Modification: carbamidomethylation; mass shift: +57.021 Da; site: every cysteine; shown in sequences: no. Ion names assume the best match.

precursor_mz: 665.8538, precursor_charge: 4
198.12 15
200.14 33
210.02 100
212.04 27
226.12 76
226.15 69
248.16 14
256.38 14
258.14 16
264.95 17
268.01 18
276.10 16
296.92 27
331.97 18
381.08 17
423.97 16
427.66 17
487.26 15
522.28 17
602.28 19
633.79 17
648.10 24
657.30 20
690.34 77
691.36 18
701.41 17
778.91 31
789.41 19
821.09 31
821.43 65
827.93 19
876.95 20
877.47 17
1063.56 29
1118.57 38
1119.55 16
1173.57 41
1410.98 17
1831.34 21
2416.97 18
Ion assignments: 200.14 = b2 | 258.14 = y2-H2O | 648.10 = y24++++ | 690.34 = y6 | 789.41 = y7 | 821.09 = y23+++ | 821.43 = y23+++ M+1 | 1118.57 = y21++ | 1173.57 = y11
Peptide matches: {"AKPQPKEEPVSAPKPDATVAQNTEK": "90%"}
Modifications: none
Elemental formula: C115H190N32O40
Calculated monoisotopic mass: 2659.3817 Da
Mass error: +1.6 ppm
Bonds covered: 6 of 24
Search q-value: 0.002
Precursor neutral mass: 2659.386 Da

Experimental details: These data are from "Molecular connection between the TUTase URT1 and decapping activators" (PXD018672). Sample source (organism): Arabidopsis thaliana. Enzyme: trypsin.